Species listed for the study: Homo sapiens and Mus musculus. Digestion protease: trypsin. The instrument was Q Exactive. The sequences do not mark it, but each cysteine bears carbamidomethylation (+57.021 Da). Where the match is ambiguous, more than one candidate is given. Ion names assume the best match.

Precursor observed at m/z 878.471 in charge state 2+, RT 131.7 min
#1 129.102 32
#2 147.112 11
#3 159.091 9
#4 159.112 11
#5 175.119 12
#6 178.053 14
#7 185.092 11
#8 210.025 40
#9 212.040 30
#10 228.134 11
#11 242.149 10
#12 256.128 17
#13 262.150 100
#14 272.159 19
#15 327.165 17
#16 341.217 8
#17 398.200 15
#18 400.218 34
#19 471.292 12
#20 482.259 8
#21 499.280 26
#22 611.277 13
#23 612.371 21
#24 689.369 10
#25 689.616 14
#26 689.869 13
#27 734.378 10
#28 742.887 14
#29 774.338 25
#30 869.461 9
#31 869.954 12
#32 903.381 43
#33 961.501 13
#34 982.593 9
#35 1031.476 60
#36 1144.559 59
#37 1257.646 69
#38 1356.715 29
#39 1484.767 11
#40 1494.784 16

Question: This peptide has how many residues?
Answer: Its length is 15 residues.

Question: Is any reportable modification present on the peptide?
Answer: No, none to report.

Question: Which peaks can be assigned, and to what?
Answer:
262.15: y2
1257.65: y10
1031.48: y8
1144.56: y9
903.38: y7
400.22: b4
1356.72: y11
499.28: b5
774.34: y6
612.37: b6
272.16: b3
1494.78: b13
742.89: y12(2+)
611.28: y5
175.12: y1
869.95: prec-17(2+)
471.29: a5
228.13: internal-QV
1484.77: y12
734.38: y12-17(2+)
242.15: internal-IQ
869.46: prec-18(2+)
982.59: b9
482.26: b5-17
341.22: internal-IQV

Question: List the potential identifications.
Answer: TGIQVLLKEYSFDSR - 99%

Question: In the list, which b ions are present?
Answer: b3, b4, b5, b6, b9 and b13.

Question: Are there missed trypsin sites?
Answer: 1 altogether: after K8.